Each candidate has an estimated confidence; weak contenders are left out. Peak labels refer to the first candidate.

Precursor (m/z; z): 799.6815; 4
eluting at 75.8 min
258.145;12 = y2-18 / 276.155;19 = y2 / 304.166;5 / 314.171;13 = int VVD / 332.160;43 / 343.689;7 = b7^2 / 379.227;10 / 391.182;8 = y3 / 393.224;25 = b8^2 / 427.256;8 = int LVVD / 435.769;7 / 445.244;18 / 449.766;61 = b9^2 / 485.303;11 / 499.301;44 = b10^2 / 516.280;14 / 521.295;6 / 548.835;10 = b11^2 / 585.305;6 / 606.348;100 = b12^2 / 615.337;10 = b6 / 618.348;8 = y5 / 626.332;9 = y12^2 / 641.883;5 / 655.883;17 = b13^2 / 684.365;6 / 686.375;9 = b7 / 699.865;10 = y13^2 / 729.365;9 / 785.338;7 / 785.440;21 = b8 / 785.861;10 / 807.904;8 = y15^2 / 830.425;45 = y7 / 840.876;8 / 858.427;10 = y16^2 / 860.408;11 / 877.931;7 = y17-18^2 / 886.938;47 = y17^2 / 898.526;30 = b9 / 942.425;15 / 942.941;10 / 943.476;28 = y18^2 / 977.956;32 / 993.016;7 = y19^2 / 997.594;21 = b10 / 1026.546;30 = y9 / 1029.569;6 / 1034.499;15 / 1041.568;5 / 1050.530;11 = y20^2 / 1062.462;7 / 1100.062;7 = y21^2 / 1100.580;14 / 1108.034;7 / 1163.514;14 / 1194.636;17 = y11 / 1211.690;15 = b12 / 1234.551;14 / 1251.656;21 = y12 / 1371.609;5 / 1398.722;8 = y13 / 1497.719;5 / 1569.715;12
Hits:
* AVVAHHAVLVVDVLGTSEFGPAPVPDKVDEK (99%)
Modifications: none | Matched intensity: 68% | Bond coverage: 19 of 30 | Taxon: Myxococcus xanthus | Order not shown by the fragments: A1-H6, S17-E18, P21-A22, P23-V24, P25-D26, K27-V28, E30-K31

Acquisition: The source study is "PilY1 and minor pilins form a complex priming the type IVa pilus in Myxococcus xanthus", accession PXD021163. The sample material stems from Myxococcus xanthus DK 1622. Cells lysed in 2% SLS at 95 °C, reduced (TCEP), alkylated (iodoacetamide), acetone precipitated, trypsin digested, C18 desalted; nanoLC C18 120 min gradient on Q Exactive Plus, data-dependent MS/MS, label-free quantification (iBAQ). Sample details: strain: DK1622 derivative. For digestion, trypsin was used.